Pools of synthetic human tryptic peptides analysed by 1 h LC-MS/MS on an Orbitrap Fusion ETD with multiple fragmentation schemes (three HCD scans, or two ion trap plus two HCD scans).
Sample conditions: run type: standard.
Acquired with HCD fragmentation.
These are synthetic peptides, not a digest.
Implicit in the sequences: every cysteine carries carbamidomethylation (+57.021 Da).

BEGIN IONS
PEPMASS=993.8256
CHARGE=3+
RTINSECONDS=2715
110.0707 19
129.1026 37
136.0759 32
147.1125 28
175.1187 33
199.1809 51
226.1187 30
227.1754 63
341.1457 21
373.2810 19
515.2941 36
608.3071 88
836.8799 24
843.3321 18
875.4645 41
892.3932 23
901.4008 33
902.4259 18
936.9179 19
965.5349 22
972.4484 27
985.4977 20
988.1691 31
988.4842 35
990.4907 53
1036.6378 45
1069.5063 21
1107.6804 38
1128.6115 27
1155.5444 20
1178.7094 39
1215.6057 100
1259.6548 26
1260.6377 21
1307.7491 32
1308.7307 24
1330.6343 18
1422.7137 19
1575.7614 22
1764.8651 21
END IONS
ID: RTEKPPESDDEEMKEAAGSLLHLAGIR 90%
Modifications: none
Chemical formula: C125H207N37O45S
Calculated monoisotopic mass: 2978.4767 Da
Share of listed intensity explained: 32%
Bonds covered: 7 of 26
Order taken from the database: R1-K4, P5-D10, E11-K14, G18-I26
Identified fragments: y10 1036.6378, y12 1178.7094, y11 1107.6804, b4 515.2941, b15^2 901.4008, y1 175.1187, y13 1307.7491, prec-17^3 988.1691, b17^2 972.4484, b14^2 836.8799, b15-18^2 892.3932, b10 1155.5444, immonium H 110.0707, b16^2 936.9179